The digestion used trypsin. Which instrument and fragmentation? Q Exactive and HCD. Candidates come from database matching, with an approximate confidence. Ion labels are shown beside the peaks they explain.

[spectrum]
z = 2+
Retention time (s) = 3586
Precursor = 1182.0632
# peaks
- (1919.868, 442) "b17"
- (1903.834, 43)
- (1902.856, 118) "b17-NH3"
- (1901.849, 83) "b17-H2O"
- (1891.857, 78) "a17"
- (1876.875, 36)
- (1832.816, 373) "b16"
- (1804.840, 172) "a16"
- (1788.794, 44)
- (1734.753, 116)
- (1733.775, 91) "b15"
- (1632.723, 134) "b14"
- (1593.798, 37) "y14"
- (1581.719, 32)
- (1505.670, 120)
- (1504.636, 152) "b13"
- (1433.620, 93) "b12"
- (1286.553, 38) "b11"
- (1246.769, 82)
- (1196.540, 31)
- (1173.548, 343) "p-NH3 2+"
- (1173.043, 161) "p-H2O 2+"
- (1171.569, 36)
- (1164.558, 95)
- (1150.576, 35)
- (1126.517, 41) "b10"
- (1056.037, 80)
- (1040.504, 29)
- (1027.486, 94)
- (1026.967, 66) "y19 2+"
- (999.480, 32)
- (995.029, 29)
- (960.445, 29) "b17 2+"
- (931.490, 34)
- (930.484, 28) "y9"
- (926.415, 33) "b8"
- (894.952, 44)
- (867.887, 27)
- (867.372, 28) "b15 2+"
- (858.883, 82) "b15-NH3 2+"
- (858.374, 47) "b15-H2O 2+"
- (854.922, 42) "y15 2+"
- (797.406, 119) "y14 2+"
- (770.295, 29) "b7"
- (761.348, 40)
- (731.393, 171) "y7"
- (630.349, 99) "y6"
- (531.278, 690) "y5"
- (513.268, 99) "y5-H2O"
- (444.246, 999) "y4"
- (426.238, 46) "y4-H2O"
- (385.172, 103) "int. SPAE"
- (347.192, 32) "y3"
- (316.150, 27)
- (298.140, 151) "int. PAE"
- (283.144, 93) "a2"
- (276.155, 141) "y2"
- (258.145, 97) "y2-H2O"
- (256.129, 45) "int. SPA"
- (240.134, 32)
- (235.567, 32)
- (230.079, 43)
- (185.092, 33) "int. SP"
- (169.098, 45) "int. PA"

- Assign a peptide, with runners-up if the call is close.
  #1 YFGGTEDRLSC[Carbamidomethyl]FAQTVSPAEK 0.90